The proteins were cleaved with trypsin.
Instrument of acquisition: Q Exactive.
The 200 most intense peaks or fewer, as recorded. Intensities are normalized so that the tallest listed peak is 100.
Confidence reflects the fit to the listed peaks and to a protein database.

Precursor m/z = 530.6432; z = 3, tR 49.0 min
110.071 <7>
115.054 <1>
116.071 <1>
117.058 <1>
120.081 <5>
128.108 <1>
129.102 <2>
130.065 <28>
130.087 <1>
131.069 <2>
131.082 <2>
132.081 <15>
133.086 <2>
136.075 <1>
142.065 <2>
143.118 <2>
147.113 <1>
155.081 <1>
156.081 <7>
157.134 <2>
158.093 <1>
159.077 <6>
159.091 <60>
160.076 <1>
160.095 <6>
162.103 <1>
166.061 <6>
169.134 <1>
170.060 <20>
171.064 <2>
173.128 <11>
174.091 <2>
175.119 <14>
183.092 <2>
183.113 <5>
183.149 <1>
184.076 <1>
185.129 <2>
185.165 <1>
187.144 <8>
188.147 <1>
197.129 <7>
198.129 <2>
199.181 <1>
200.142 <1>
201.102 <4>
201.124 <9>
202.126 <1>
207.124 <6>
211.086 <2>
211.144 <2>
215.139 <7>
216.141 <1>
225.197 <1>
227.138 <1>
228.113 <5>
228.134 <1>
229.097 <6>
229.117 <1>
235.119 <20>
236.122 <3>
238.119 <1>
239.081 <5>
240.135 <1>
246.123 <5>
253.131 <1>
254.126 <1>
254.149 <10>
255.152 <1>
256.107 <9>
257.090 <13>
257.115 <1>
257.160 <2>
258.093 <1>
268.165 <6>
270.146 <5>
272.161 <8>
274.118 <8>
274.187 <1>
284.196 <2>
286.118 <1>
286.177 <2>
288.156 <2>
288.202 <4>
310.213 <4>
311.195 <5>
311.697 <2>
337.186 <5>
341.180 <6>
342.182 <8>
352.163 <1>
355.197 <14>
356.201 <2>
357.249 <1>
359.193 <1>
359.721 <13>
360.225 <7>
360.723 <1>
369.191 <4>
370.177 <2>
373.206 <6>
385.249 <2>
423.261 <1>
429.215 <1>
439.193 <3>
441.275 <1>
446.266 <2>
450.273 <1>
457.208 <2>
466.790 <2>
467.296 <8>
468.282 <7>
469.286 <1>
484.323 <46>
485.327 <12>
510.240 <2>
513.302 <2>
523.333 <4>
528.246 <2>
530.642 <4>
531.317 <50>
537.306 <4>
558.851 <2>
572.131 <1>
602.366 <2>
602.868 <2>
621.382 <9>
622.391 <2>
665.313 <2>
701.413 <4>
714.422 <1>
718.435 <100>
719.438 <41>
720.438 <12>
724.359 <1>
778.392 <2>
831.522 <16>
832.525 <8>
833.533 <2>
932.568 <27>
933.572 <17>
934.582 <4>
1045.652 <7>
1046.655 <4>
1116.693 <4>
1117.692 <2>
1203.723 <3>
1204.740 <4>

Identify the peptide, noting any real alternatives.
WSLSALTLPHPLVR
Reliability: 0.99
Could also be: none in contention

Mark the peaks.
175.119 = y1; 274.187 = y2; 484.323 = y4; 621.382 = y5; 311.195 = y5^2; 718.435 = y6; 359.721 = y6^2; 831.522 = y7; 932.568 = y8; 466.790 = y8^2; 1045.652 = y9; 523.333 = y9^2; 1116.693 = y10; 558.851 = y10^2; 1203.723 = y11; 602.366 = y11^2; 274.118 = b2; 158.093 = y1-NH3; 257.160 = y2-NH3; 467.296 = y4-NH3; 701.413 = y6-NH3; 256.107 = b2-H2O; 369.191 = b3-H2O; 246.123 = a2; 530.642 = parent^3; 131.082 = int. SA-CO; 157.134 = int. AL-CO; 159.077 = int. SA; 173.128 = int. SL-CO; 183.113 = int. SL-H2O; 183.149 = int. LP-CO; 185.129 = int. AL; 187.144 = int. LT-CO; 197.129 = int. LT-H2O; 201.124 = int. SL; 207.124 = int. PH-CO; 211.144 = int. LP; 215.139 = int. LT; 235.119 = int. PH; 254.149 = int. LSA-H2O; 268.165 = int. ALT-H2O; 270.146 = int. SLS-H2O; 272.161 = int. LSA; 286.177 = int. ALT; 288.156 = int. SLS; 310.213 = int. PLV; 359.193 = int. SLSA; 373.206 = int. SALT; 110.071 = imm H; 159.091 = imm W; 160.095 = imm W isotope; 188.147 = int. LT-CO isotope; 202.126 = int. SL isotope; 216.141 = int. LT isotope; 236.122 = int. PH isotope; 255.152 = int. LSA-H2O isotope; 311.697 = y5^2 isotope; 360.225 = y6^2 isotope; 360.723 = y6^2 2nd isotope; 485.327 = y4 isotope; 602.868 = y11^2 isotope; 622.391 = y5 isotope; 719.438 = y6 isotope; 720.438 = y6 2nd isotope; 832.525 = y7 isotope; 833.533 = y7 2nd isotope; 933.572 = y8 isotope; 934.582 = y8 2nd isotope; 1046.655 = y9 isotope; 1117.692 = y10 isotope

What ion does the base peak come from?
The peak at m/z 718.435 is the ion y6, which here means the last 6 residues (PHPLVR), charge 1+.